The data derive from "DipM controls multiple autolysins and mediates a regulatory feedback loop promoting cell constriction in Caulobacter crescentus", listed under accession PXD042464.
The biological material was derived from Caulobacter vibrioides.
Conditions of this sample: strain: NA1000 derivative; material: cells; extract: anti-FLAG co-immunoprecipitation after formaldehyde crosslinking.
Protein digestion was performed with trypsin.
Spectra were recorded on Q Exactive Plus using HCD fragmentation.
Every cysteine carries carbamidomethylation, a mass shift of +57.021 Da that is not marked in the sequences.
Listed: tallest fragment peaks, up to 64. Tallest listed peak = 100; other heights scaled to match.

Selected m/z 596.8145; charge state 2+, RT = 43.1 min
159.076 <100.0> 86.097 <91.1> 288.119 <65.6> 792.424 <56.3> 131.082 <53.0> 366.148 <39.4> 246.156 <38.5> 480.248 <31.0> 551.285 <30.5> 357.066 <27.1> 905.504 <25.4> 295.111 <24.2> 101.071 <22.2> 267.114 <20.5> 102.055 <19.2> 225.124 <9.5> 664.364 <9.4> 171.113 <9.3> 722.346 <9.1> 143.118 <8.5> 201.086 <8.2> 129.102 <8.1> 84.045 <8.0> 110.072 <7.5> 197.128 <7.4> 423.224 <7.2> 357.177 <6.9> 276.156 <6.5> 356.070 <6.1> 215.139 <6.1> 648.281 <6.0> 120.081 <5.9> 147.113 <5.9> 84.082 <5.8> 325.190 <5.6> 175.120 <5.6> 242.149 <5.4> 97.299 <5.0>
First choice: SAELGALAGFEK
Confidence in the match: secure
Could also be: -
Modified residues: none; Molecular formula: C53H85N13O18; Precursor mass error: +0.7 ppm; Explained intensity: 69%; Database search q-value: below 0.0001; Organism: Caulobacter vibrioides; Observed mass: 1191.614 Da; Order not fixed by the main ion series: S1-A2, G5-A6
Peak assignments:
mz,ion
147.113,y1
276.156,y2
423.224,y3
480.248,y4
551.285,y5
664.364,y6
792.424,y8
905.504,y9
159.076,b2
288.119,b3
129.102,y1-18
131.082,a2
143.118,internal-LG-28
171.113,internal-LG
201.086,internal-AE
242.149,internal-LGA
84.045,immonium E-18
84.082,immonium K-17
86.097,immonium L/I
102.055,immonium E
120.081,immonium F